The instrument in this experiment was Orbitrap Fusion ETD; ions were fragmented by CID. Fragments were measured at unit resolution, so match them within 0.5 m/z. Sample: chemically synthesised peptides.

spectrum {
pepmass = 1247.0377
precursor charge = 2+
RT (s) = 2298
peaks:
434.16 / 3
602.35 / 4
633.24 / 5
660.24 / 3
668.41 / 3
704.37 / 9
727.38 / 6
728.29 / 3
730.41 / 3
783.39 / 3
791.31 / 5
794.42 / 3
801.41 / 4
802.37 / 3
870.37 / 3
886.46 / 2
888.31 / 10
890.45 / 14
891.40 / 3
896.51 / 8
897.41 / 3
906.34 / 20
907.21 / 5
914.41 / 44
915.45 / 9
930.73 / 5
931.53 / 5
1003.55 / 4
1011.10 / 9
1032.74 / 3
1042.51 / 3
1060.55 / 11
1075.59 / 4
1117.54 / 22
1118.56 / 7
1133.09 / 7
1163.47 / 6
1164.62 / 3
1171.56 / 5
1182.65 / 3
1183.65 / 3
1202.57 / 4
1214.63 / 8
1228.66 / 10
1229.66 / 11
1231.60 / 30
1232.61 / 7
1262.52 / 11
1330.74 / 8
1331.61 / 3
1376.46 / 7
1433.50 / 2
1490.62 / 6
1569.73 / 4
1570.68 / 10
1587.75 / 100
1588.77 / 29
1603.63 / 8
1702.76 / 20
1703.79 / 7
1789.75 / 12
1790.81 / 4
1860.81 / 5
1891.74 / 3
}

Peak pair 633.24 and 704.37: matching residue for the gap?
Observed difference: 71.13. Matching residue: alanine (A). Residue mass: 71.04.

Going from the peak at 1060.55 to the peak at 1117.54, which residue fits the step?
Observed difference: 56.99. Matching residue: glycine (G). Residue mass: 57.02.

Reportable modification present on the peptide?
Yes. Mods: carbamidomethylation on C5, carbamidomethylation on C10 and carbamidomethylation on C16.

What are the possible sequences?
DIDEC[Carbamidomethyl]ASDPC[Carbamidomethyl]VNGGLC[Carbamidomethyl]QDLLNK, 99%

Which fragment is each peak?
y5+ (602.35) | y6+ (730.41) | y7+ (890.45) | y8+ (1003.55) | y9+ (1060.55) | y10+ (1117.54) | y11+ (1231.60) | y12+ (1330.74) | y14+ (1587.75) | y14++ (794.42) | y15+ (1702.76) | y16+ (1789.75) | y17+ (1860.81) | y18++ (1011.10) | y19++ (1075.59) | y20++ (1133.09) | b5+ (633.24) | b6+ (704.37) | b7+ (791.31) | b8+ (906.34) | b10+ (1163.47) | b11+ (1262.52) | b12+ (1376.46) | b13+ (1433.50) | b15+ (1603.63) | b17+ (1891.74) | y9-H2O+ (1042.51) | y11-NH3+ (1214.63) | y14-H2O+ (1569.73) | y14-NH3+ (1570.68) | b8-H2O+ (888.31) | y7+ isotope (891.40) | b8+ isotope (907.21) | y10+ isotope (1118.56) | b10+ isotope (1164.62) | y11+ isotope (1232.61) | y12+ isotope (1331.61) | y14+ isotope (1588.77) | y15+ isotope (1703.79) | y16+ isotope (1790.81)

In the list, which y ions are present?
y5, y6, y7, y8, y9, y10, y11, y12, y14, y15, y16, y17, y18, y19 and y20.